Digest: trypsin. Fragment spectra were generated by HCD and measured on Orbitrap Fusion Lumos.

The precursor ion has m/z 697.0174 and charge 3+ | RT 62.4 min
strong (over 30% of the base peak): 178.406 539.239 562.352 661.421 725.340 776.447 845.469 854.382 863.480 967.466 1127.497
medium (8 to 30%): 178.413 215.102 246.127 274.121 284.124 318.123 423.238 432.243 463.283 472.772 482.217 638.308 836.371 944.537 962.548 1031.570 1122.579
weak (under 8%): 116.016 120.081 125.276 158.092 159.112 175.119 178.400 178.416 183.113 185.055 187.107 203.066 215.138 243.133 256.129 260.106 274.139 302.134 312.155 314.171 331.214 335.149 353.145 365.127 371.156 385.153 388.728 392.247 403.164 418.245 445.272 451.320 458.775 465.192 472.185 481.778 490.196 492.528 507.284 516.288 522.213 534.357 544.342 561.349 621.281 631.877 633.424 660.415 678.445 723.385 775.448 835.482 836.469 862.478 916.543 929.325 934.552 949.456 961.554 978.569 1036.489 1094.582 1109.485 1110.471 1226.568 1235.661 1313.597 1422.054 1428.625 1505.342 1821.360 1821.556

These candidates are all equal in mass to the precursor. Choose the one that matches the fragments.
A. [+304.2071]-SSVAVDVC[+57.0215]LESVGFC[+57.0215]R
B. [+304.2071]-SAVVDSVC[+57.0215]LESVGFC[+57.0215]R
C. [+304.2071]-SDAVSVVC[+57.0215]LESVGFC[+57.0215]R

B, sequence [+304.2071]-SAVVDSVC[+57.0215]LESVGFC[+57.0215]R.

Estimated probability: 0.99
Peak assignments:
b3	562.352
y9	1127.497
y7	854.382
y6	725.340
y4	539.239
b6-H2O	845.469
b6	863.480
b5	776.447
b4	661.421
y8	967.466
b7	962.548
internal C[+57.0215]L-CO	246.127
b2	463.283
y5	638.308
b7-H2O	944.537
internal VDS-H2O	284.124
y2-NH3	318.123
y3	482.217
internal C[+57.0215]L	274.121
internal VD	215.102
b8	1122.579
y7-H2O	836.371
internal C[+57.0215]LE	403.164
y2	335.149
y1	175.119
y10	1226.568
b1	392.247
a3	534.357
y11	1313.597
a7	934.552
y9-NH3	1110.471
y9-H2O	1109.485
internal VDS	302.134
y4-NH3	522.213
internal LE	243.133
y12	1428.625
internal LE-CO	215.138
internal SV	187.107
a8	1094.582
internal SV-CO	159.112
internal DS-H2O	185.055
internal C[+57.0215]LES	490.196
y5-NH3	621.281
y8-H2O	949.456
b3-H2O	544.342
a6	835.482
y3-NH3	465.192
internal DS	203.066
internal GFC[+57.0215]	365.127
internal VVD	314.171
b2-H2O	445.272
b9	1235.661
imm. F	120.081
y1-NH3	158.092
a4	633.424
internal VC[+57.0215]	260.106
internal C[+57.0215]LE-H2O	385.153